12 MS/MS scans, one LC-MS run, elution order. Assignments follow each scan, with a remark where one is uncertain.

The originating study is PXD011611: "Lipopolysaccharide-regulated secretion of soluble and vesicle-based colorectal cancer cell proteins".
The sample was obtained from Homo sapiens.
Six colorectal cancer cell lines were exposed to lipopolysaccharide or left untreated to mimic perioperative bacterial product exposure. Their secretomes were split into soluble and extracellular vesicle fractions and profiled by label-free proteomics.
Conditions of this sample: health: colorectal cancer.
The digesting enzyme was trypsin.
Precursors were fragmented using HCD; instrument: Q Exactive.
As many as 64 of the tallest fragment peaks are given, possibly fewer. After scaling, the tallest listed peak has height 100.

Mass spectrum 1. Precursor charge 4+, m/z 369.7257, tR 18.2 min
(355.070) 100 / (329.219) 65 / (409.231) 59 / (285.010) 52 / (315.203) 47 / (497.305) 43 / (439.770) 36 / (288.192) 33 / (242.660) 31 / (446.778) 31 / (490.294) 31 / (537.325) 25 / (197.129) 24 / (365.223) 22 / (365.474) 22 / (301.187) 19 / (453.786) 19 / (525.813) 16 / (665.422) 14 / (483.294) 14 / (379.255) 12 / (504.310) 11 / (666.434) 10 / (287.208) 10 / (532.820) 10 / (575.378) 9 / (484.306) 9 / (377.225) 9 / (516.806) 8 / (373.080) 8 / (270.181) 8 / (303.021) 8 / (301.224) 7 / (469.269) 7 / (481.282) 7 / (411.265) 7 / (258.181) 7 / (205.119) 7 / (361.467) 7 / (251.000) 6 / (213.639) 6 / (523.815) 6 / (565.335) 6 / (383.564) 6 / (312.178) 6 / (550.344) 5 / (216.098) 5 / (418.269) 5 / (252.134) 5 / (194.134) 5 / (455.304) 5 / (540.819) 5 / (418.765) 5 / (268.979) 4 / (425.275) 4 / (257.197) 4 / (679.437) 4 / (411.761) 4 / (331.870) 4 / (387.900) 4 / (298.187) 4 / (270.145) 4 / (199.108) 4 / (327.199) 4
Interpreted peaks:
- 312.178: y2 +HR
- 409.231: y3 +P
- 205.119: y3^2+
- 537.325: y4 +K
- 665.422: y5 +K
- 439.770: y8^2+ +GGV
- 490.294: y9^2+ +T
- 327.199: y9^3+
- 525.813: y10^2+ +A
- 258.181: b2 +K[+42.0470]S
- 329.219: b3 +A
- 213.639: b4^2+ +P
- 497.305: b5 +A
- 516.806: y10-H2O^2+
- 565.335: y11-H2O^2+
- 301.224: a3
- 365.223: p-H2O^4+
- 365.474: p-NH3^4+
- 216.098: int TGG
- 252.134: int PAT-H2O
- 257.197: int KK
- 270.145: int PAT
Peptide matches: {"K[+42.0470]SAPATGGVKKPHR": "strong"}
Modified residues: trimethylation on K1 | Chemical formula: C65H114N22O17 | Intensity explained: 41% | Order not fixed by the main ion series: K1-S2, G7-V9, H13-R14

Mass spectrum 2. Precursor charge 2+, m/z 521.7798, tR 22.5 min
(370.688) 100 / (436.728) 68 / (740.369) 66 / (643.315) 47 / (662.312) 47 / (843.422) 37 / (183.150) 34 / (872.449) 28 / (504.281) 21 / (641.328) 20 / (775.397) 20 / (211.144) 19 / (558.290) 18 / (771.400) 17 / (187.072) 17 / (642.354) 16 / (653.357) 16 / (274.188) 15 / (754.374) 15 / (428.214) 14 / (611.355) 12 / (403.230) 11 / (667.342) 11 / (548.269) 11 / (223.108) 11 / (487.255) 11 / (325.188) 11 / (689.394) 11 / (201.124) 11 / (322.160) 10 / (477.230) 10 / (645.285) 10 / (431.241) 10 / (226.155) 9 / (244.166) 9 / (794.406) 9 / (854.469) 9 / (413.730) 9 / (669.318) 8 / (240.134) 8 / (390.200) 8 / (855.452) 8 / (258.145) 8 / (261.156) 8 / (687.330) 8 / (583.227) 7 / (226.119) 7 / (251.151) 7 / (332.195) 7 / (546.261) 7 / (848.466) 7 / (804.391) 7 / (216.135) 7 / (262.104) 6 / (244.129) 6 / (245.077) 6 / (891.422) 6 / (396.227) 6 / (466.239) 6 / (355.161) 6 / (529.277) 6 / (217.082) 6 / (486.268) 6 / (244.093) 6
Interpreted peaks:
- 262.104: y2 +QD
- 390.200: y3 +K
- 477.230: y4 +S
- 548.269: y5 +A
- 662.312: y6 +N
- 775.397: y7 +L
- 872.449: y8 +P
- 436.728: y8^2+
- 653.357: b7
- 244.093: y2-H2O
- 245.077: y2-NH3
- 645.285: y6-NH3
- 428.214: y8-NH3^2+
- 325.188: int PLN
- 396.227: int PLNA
- 611.355: int PLNASK
Peptide matches: {"AVPLNASKQD": "very strong"}
Modified residues: none | Chemical formula: C44H75N13O16 | Intensity explained: 28% | Organism: Homo sapiens | Cleavage: one end was not made by the enzyme | Order not fixed by the main ion series: A1-V2, Q9-D10

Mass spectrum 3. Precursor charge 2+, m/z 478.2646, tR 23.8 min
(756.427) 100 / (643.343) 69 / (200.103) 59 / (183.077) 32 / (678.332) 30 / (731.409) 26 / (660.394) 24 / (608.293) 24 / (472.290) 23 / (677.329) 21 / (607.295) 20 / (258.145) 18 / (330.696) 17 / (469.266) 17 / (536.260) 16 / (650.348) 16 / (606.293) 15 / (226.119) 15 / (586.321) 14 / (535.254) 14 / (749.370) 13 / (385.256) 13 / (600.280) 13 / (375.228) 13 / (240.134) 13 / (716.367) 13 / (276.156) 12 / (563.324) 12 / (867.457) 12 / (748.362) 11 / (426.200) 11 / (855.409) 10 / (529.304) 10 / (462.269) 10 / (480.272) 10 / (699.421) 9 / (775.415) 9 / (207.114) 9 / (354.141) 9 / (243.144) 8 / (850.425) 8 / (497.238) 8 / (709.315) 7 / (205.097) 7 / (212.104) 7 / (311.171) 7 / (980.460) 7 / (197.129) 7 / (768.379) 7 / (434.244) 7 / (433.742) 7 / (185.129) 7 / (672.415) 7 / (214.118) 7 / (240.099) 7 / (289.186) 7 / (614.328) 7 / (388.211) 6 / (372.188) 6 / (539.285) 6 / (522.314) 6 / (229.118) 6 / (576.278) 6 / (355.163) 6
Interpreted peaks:
- 289.186: y3 +AAK
- 529.304: y5 +PE[+14.0157]
- 586.321: y6 +G
- 643.343: y7 +G
- 756.427: y8 +L
- 200.103: b2 +AQ
- 867.457: y9-NH3
- 433.742: y9-H2O^2+
- 183.077: b2-NH3
- 212.104: int GGP
- 355.163: int GGPE[+14.0157]
- 434.244: y9-H2O^2+ 13C
Peptide matches: {"AQLGGPE[+14.0157]AAK": "strong"}
Modified residues: methylation on E7 | Chemical formula: C41H70N12O14 | Intensity explained: 35% | Organism: Homo sapiens | Order not fixed by the main ion series: A1-Q2, P6-E7, A8-K10

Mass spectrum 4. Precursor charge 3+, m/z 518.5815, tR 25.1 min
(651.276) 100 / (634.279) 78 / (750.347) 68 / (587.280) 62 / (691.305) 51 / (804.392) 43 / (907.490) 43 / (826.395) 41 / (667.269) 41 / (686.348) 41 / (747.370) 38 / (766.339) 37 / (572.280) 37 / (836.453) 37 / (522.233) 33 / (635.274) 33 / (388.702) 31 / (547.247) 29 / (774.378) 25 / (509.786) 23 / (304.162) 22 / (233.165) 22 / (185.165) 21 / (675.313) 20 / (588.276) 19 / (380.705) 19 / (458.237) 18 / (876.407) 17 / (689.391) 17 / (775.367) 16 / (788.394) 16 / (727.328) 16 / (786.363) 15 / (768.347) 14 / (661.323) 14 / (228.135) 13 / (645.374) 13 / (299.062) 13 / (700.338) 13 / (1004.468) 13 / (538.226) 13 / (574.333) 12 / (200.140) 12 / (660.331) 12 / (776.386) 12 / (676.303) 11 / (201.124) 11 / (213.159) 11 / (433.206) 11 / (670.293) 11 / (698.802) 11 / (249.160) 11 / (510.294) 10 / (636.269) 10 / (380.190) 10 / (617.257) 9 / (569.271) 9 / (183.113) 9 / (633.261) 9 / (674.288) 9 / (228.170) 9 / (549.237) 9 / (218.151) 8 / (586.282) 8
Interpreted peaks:
- 304.162: y2 +ER
- 522.233: y4 +AM[+15.9949]
- 651.276: y5 +E
- 750.347: y6 +V
- 228.170: b2 +VK
- 691.305: b6
- 804.392: b7 +I
- 458.237: y4-CH4SO
- 587.280: y5-CH4SO
- 633.261: y5-H2O
- 686.348: y6-CH4SO
- 674.288: b6-NH3
Peptide matches: {"VKEGM[+31.9898]NIVEAM[+15.9949]ER": "strong"}
Modified residues: dioxidation on M5 and oxidation on M11 | Chemical formula: C62H108N18O24S2 | Intensity explained: 32% | Organism: Homo sapiens | Order not fixed by the main ion series: V1-K2, E3-N6, A10-M11, E12-R13

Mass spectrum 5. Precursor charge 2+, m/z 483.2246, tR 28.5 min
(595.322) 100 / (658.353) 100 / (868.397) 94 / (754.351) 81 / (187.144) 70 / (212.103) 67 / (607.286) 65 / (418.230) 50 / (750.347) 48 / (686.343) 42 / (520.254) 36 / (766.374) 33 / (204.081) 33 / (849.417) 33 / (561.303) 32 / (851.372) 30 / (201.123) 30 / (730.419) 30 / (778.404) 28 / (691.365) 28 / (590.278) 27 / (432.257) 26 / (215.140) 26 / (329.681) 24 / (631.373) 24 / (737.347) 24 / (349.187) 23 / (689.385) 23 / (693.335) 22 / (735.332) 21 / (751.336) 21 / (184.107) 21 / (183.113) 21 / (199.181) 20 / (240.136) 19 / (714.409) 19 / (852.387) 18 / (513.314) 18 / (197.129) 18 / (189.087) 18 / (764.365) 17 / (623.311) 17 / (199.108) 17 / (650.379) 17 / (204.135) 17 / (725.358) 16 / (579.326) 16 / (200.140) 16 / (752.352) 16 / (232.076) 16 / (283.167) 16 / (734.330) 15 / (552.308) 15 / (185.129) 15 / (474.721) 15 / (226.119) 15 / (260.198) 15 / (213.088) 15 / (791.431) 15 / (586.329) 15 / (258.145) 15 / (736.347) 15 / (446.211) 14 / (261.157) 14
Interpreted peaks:
- 349.187: y2 +W[+15.9949]K
- 520.254: y4 +GN
- 607.286: y5 +S
- 754.351: y6 +F
- 868.397: y7 +N
- 212.103: b2 +PN
- 446.211: b4 +FS
- 736.347: y6-H2O
- 851.372: y7-NH3
- 184.107: a2
- 474.721: p-NH3^2+
Peptide matches: {"PNFSGNW[+15.9949]K": "moderate"}

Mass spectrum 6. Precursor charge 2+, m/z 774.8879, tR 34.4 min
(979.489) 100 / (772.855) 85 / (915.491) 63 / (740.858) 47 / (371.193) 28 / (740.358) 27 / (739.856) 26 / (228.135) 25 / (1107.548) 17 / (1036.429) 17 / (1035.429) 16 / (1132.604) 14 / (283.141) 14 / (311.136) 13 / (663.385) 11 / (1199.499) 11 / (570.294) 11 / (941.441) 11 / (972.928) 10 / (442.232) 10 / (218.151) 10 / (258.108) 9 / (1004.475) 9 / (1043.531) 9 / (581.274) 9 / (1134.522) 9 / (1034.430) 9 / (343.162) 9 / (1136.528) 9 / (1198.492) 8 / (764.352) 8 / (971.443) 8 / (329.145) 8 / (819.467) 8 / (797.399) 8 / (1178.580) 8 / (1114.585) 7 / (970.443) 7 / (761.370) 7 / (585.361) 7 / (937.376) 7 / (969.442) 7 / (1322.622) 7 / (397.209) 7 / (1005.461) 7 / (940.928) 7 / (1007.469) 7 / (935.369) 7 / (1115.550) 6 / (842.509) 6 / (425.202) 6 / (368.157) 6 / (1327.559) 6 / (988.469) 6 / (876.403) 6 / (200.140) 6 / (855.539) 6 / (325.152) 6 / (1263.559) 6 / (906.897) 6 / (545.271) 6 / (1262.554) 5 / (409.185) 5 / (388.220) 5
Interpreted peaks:
- 409.185: y3 +SM[+15.9949]R
- 581.274: y5 +AT
- 979.489: y9
- 1107.548: y10 +Q
- 1178.580: y11 +A
- 228.135: b2 +LN
- 371.193: b3 +E[+14.0157]
- 442.232: b4 +A
- 570.294: b5 +Q
- 915.491: y9-CH4SO
- 545.271: y10-H2O^2+
- 1114.585: y11-CH4SO
- 425.202: b4-NH3
- 200.140: a2
- 311.136: int NE[+14.0157]A-H2O
- 325.152: int E[+14.0157]AQ-H2O
- 329.145: int NE[+14.0157]A
- 343.162: int E[+14.0157]AQ
Peptide matches: {"LNE[+14.0157]AQPSTIATSM[+15.9949]R": "weak"}

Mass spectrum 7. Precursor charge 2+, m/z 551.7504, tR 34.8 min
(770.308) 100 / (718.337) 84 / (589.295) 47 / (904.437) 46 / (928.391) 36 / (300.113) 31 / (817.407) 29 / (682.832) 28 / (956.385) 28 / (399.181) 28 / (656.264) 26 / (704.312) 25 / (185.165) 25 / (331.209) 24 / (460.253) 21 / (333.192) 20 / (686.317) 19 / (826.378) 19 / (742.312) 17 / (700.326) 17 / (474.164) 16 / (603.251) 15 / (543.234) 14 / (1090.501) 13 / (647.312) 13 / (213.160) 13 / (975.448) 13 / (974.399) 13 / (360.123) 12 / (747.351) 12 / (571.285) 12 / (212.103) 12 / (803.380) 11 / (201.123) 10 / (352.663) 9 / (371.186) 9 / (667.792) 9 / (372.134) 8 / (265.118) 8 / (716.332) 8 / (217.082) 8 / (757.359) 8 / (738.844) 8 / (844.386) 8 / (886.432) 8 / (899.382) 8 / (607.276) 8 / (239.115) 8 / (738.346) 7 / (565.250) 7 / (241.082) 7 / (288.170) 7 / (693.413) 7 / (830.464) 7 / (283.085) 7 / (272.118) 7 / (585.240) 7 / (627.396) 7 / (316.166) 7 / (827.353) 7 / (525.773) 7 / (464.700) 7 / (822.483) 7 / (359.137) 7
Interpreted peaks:
- 333.192: y2 +WK
- 704.312: y5 +PC[+57.0215]N
- 352.663: y5^2+
- 803.380: y6 +V
- 300.113: b2 +C[+39.9949]R
- 399.181: b3 +V
- 656.264: b5 +PC[+57.0215]
- 770.308: b6 +N
- 956.385: b7 +W
- 316.166: y2-NH3
- 283.085: b2-NH3
- 272.118: a2
- 371.186: a3
- 742.312: a6
- 928.391: a7
- 543.234: p-NH3^2+
- 372.134: int PC[+57.0215]N
Peptide matches: {"C[+39.9949]RVPC[+57.0215]NWK": "moderate"}

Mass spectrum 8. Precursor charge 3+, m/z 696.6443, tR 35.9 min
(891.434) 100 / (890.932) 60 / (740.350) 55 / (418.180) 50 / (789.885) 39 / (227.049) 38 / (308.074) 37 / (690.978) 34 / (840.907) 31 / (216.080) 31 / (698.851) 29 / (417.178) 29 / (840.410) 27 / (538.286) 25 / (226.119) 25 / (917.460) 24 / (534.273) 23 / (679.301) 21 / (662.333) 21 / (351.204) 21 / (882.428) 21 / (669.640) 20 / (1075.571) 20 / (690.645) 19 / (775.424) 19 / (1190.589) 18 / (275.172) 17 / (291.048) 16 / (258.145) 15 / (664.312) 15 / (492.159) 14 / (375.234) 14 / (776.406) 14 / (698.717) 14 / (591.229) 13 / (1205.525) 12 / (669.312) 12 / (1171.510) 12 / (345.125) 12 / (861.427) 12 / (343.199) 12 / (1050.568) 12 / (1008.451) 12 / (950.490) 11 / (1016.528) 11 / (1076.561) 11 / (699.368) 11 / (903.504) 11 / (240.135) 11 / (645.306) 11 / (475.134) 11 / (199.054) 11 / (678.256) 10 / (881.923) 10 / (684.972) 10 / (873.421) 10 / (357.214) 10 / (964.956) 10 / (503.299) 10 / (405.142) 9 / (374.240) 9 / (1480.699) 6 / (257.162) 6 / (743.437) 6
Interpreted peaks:
- 275.172: y2 +QK
- 374.240: y3 +V
- 534.273: y4 +C[+57.0215]
- 662.333: y5 +Q
- 775.424: y6 +L
- 903.504: y7 +K
- 1075.571: y9 +GD
- 538.286: y9^2+
- 1190.589: y10 +D
- 740.350: y12^2+ +SW[+15.9949]
- 789.885: y13^2+ +V
- 840.410: y14^2+ +T
- 890.932: y15^2+ +T
- 308.074: b2 +C[+57.0215]M[+15.9949]
- 257.162: y2-H2O
- 258.145: y2-NH3
- 357.214: y3-NH3
- 645.306: y5-NH3
- 881.923: y15-H2O^2+
- 882.428: y15-NH3^2+
- 345.125: b3-CH4SO
- 492.159: b4-H2O
- 591.229: b5-H2O
- 678.256: b6-H2O
- 690.645: p-H2O^3+
- 690.978: p-NH3^3+
- 405.142: int SW[+15.9949]D
- 840.907: y14^2+ 13C
- 891.434: y15^2+ 13C
Peptide matches: {"C[+57.0215]M[+15.9949]TTVSW[+15.9949]DGDKLQC[+57.0215]VQK": "moderate"}

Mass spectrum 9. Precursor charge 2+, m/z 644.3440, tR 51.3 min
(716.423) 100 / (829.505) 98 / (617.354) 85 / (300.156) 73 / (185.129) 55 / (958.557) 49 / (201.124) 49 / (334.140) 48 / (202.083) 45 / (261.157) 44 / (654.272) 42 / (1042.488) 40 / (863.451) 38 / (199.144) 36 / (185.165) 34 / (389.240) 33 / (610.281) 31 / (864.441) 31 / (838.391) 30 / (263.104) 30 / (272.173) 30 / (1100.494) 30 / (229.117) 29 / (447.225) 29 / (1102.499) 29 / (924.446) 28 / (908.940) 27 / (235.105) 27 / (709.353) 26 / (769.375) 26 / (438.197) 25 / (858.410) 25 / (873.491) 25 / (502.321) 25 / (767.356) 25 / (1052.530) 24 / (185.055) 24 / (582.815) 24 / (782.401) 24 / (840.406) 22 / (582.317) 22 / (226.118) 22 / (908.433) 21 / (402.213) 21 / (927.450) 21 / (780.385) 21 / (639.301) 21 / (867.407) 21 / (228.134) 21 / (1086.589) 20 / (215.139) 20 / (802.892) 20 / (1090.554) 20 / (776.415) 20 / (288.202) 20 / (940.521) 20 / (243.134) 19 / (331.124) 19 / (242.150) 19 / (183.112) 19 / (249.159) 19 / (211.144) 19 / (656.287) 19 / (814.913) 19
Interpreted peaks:
- 389.240: y3 +IEK
- 502.321: y4 +I
- 617.354: y5 +D
- 716.423: y6 +V
- 829.505: y7 +L
- 1086.589: y9 +Q[+0.9840]Q
- 202.083: b2 +SN
- 331.124: b3 +Q[+0.9840]
- 940.521: y8-NH3
- 185.055: b2-NH3
Peptide matches: {"SNQ[+0.9840]QLVDIIEK": "strong", "SNQQ[+0.9840]LVDIIEK": "very weak"}
Modified residues: deamidation on Q3 | Chemical formula: C55H94N14O21 | Intensity explained: 23% | Organism: Homo sapiens | Order not fixed by the main ion series: S1-N2, I9-K11

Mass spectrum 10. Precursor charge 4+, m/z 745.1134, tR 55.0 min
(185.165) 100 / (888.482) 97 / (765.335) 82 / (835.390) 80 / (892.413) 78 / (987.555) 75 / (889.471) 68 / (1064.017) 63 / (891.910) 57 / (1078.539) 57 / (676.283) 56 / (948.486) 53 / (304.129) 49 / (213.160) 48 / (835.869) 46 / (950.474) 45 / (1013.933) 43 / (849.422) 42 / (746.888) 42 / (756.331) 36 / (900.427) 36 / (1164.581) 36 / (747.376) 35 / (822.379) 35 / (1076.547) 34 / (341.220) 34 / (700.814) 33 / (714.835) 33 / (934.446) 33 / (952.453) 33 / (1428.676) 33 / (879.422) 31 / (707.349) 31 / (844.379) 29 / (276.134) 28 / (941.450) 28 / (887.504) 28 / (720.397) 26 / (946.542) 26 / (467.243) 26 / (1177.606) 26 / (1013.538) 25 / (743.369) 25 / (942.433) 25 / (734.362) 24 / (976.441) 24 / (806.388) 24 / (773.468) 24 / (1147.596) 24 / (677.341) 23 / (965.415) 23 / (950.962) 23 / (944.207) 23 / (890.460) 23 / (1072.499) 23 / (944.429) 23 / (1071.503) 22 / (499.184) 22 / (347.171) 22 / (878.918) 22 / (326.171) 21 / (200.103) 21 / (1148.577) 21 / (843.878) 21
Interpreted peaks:
- 677.341: y5
- 806.388: y6 +E
- 934.446: y7 +Q
- 1071.503: y8 +H
- 700.814: y11^2+ +AEE
- 765.335: y12^2+ +E
- 1064.017: y17^2+
- 213.160: b2 +LV
- 720.397: b6
- 849.422: b7 +E
- 950.474: b8 +T
- 1078.539: b9 +Q
- 1177.606: b10 +V
- 756.331: y12-H2O^2+
- 1076.547: b18-H2O^2+
- 185.165: a2
- 341.220: int QVL
- 1072.499: y8 13C
Peptide matches: {"LVHC[+57.0215]PIETQVLREAEEHQETQC[+57.0215]LR picked at isotope +2": "strong"}
Modified residues: carbamidomethylation on C4 and carbamidomethylation on C22 | Chemical formula: C124H203N39O42S2 | Intensity explained: 31% | Organism: Homo sapiens | Order not fixed by the main ion series: L1-V2, H3-I6, L11-R12, A14-E16, T20-R24

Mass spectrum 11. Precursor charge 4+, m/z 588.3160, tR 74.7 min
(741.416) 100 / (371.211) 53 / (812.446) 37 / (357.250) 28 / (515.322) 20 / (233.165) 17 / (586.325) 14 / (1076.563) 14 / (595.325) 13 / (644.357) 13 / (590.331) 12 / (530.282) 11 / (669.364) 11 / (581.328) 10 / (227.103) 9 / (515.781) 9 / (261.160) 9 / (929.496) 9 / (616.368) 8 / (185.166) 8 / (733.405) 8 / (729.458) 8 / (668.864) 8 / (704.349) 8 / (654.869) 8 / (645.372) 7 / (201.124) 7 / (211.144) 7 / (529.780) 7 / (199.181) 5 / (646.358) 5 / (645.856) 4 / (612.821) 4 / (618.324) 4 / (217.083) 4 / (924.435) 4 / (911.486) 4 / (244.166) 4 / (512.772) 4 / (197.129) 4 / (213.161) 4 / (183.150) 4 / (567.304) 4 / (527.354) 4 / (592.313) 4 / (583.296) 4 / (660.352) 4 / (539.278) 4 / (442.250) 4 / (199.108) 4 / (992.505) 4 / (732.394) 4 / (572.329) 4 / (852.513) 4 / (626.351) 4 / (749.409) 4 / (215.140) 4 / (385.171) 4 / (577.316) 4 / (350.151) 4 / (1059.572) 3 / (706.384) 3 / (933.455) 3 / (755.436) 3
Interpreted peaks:
- 357.250: y3 +PLK
- 515.322: y5 +SA
- 644.357: y6 +E
- 741.416: y7 +P
- 371.211: y7^2+
- 812.446: y8 +A
- 669.364: y17^3+
- 217.083: b2 +ES
- 929.496: b8
- 1076.563: b9 +F
- 595.325: b10^2+ +I
- 668.864: b11^2+ +F
- 626.351: y6-H2O
- 911.486: b8-H2O
- 529.780: b9-H2O^2+
- 530.282: b9-NH3^2+
- 586.325: b10-H2O^2+
- 660.352: b11-NH3^2+
- 183.150: int PL-CO
- 185.166: int LV-CO
- 199.108: int PE-CO
- 211.144: int PL
- 213.161: int LV
- 227.103: int PE
- 233.165: int FI-CO
- 261.160: int FI
- 350.151: int FW[+15.9949]
- 385.171: int APES
Peptide matches: {"ESKKEDLVFIFW[+15.9949]APESAPLK": "strong"}
Modified residues: oxidation on W12 | Chemical formula: C111H168N24O32 | Intensity explained: 69% | Order not fixed by the main ion series: E1-S2, K4-V8, S16-A17, P18-K20

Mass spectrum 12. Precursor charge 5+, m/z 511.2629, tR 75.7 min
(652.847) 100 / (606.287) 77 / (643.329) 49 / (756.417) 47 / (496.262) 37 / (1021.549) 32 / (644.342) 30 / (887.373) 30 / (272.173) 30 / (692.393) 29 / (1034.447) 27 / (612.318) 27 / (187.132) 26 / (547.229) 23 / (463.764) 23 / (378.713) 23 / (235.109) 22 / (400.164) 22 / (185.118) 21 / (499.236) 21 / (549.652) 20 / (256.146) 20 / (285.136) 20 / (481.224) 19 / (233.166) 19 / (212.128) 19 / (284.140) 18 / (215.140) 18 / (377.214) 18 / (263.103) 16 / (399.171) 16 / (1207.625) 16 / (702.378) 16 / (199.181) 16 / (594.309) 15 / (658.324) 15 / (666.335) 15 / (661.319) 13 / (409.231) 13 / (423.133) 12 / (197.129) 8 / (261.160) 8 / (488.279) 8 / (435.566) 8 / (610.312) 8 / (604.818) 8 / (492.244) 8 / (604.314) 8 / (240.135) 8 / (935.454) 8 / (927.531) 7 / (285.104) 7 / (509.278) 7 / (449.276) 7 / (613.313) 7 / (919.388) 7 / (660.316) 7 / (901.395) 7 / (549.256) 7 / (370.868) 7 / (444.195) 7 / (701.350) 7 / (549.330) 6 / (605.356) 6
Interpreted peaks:
- 605.356: y5
- 692.393: y6 +S
- 1021.549: y9 +DTL
- 1207.625: y10 +W
- 604.314: y10^2+
- 652.847: y11^2+ +P
- 435.566: y11^3+
- 702.378: y12^2+ +V
- 285.104: b2 +M[+15.9949]H
- 499.236: b4 +IT
- 612.318: b5 +L
- 887.373: b7 +C[+57.0215]D
- 444.195: b7^2+
- 1034.447: b8 +F
- 644.342: y11-NH3^2+
- 481.224: b4-H2O
- 594.309: b5-H2O
- 423.133: int C[+57.0215]DF
- 604.818: y10^2+ 13C
Peptide matches: {"M[+15.9949]HITLC[+57.0215]DFIVPWDTLSTTQKK picked at isotope +2": "very strong"}
Modified residues: oxidation on M1 and carbamidomethylation on C6 | Chemical formula: C114H180N28O34S2 | Intensity explained: 35% | Organism: Homo sapiens | Order not fixed by the main ion series: M1-H2, I3-T4, C6-D7, D13-L15, T17-K21